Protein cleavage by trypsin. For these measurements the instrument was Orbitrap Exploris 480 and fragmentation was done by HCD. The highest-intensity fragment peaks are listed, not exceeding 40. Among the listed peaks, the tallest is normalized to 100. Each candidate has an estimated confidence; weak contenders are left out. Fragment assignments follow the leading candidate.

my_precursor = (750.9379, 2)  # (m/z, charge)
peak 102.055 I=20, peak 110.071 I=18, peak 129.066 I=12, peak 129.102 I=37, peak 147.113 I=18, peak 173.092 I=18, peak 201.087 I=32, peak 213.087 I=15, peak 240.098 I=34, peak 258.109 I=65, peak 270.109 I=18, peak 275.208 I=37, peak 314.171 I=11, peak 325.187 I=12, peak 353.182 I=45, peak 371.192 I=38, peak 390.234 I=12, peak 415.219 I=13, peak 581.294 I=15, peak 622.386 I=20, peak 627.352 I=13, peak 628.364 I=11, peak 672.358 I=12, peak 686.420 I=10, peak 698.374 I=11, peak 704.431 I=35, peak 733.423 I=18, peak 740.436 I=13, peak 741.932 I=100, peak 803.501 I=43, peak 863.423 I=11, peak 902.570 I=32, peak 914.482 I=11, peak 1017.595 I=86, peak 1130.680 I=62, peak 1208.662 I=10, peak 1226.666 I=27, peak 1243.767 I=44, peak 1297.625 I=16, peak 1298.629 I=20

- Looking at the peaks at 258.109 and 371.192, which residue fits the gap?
  Gap 113.083: leucine or isoleucine (L/I), residue mass 113.084.

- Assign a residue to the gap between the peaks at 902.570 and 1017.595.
  Difference 115.025, in line with aspartate (D) (residue mass 115.027).

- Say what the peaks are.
  147.113 is y1, 275.208 is y2, 390.234 is y3, 704.431 is y6, 803.501 is y7, 902.570 is y8, 1017.595 is y9, 1130.680 is y10, 1243.767 is y11, 622.386 is y11++, 686.420 is y12++, 258.109 is b2, 371.192 is b3, 698.374 is b6, 1226.666 is b11, 129.102 is y1-H2O, 240.098 is b2-H2O, 353.182 is b3-H2O, 581.294 is b5-H2O, 1208.662 is b11-H2O, 102.055 is a1, 741.932 is precursor-H2O++, 314.171 is internal DVV

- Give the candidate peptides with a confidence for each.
  EQLLDVVSKVDKK
Confidence in the match: very strong

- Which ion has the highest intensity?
  The signal at m/z 741.932 corresponds to precursor-H2O++, namely the whole peptide after loss of water.

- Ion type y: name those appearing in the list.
  y1, y2, y3, y6, y7, y8, y9, y10, y11 and y12.